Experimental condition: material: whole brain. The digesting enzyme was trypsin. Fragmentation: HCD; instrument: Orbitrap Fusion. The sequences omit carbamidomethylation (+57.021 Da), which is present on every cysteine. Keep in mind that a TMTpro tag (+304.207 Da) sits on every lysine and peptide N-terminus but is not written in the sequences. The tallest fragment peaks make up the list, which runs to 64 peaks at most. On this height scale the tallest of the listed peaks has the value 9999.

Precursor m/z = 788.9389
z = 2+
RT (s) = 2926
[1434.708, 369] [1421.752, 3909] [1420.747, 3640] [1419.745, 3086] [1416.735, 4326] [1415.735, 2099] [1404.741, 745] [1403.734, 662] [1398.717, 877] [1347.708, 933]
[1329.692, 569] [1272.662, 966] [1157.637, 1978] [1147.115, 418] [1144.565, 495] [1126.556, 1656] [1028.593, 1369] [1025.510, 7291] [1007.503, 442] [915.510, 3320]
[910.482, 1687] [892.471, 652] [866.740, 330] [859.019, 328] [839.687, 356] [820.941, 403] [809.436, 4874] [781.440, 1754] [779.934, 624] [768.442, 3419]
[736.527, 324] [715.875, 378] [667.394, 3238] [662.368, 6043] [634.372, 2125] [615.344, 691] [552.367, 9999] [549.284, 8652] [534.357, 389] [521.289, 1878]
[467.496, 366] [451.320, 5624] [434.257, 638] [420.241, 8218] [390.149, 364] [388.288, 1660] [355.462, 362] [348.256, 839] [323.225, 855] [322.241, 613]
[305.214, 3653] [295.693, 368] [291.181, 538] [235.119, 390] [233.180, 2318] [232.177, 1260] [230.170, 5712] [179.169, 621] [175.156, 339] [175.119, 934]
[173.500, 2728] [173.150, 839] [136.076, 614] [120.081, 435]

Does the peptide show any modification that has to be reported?
No reportable modification.

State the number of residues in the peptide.
Length: 8 residues.

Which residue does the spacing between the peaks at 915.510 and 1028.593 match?
A difference of 113.083 is observed; it matches leucine or isoleucine (L/I), residue mass 113.084.

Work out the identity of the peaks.
451.32: y1; 552.37: y2; 667.39: y3; 768.44: y4; 915.51: y5; 1028.59: y6; 1157.64: y7; 420.24: b1; 549.28: b2; 662.37: b3; 809.44: b4; 910.48: b5; 1025.51: b6; 1126.56: b7; 534.36: y2-18; 892.47: b5-18; 1007.50: b6-18; 521.29: a2; 634.37: a3; 781.44: a4; 779.93: p-18(2+); 120.08: imm. F; 305.21: tag ion

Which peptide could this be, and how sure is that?
DELFTDTK (confidence 0.99)

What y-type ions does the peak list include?
y1, y2, y3, y4, y5, y6 and y7.